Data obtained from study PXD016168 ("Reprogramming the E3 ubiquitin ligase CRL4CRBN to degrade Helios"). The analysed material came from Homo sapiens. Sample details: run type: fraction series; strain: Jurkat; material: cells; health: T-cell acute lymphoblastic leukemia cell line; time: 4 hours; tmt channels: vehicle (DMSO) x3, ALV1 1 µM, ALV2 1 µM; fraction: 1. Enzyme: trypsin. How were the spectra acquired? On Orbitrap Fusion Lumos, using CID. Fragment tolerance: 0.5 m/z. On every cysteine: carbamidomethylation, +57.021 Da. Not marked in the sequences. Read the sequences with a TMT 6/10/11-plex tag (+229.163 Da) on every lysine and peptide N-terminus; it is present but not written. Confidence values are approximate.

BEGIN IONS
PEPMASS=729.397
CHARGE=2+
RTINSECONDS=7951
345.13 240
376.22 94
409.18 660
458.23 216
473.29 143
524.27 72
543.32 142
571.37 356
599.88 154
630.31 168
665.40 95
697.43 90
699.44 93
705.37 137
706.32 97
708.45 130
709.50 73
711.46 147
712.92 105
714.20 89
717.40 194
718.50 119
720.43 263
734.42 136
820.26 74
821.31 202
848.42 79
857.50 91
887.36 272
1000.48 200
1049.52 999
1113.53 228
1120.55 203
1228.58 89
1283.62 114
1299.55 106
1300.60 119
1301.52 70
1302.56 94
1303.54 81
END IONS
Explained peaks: 409.18: y3; 524.27: y4; 887.36: y7; 1000.48: y8; 1113.53: y9; 345.13: b1; 458.23: b2; 571.37: b3; 734.42: b4; 821.31: b5; 1049.52: b7; 1120.55: b8; 1283.62: b9; 717.40: b4-NH3; 543.32: a3; 720.43: precursor-H2O^2; 718.50: b4-NH3 13C
Match: DLLYSIDAYR
Certainty: confident
Modifications: only the fixed ones
Matched intensity: 66%
Backbone bonds with an ion: 9 of 9
Precursor neutral mass: 1456.779 Da